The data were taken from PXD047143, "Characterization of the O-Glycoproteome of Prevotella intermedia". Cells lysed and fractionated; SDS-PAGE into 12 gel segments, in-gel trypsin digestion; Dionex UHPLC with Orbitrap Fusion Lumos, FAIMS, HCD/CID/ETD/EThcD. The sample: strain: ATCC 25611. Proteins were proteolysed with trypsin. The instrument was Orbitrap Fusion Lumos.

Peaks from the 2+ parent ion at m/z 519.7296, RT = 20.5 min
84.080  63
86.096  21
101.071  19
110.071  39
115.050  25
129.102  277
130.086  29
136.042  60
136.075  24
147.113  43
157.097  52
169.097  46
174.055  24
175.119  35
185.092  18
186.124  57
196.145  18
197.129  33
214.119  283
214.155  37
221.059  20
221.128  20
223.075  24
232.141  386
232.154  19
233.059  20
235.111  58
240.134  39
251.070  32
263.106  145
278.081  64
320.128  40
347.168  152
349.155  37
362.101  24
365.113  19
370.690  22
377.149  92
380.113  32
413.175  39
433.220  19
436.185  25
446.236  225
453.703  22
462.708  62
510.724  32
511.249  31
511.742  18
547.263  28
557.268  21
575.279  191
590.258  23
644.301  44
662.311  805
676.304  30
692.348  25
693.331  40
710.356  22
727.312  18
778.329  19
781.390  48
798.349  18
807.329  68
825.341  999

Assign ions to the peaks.
y1 +R at 175.12; y2 +G at 232.14; y3 +D at 347.17; y4 +V at 446.24; y5 +E at 575.28; y6 +S at 662.31; y7 +M[Dioxidation] at 825.34; y7++ at 413.18; y8++ +V at 462.71; b2 +GG at 115.05; b3 +V at 214.12; b4 +M[Dioxidation] at 377.15; y5-H2O at 557.27; y6-H2O at 644.30; y8-H2O++ at 453.70; a3 at 186.12; a4 at 349.16; precursor-H2O++ at 510.72; internal-GV-CO at 129.10; internal-GV at 157.10; internal-M[Dioxidation]S-CO at 223.08; internal-M[Dioxidation]S-H2O at 233.06; internal-VM[Dioxidation]-CO at 235.11; internal-M[Dioxidation]S at 251.07; internal-VM[Dioxidation] at 263.11; internal-GVM[Dioxidation] at 320.13; internal-M[Dioxidation]SE-H2O at 362.10; internal-M[Dioxidation]SE at 380.11

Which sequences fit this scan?
* GGVM[Dioxidation]SEVDGR 0.90

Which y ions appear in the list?
y1, y2, y3, y4, y5, y6, y7 and y8.

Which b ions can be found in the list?
b2, b3 and b4.

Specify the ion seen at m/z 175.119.
m/z 175.119 is due to y1, that is, the last residue (R), charge 1+.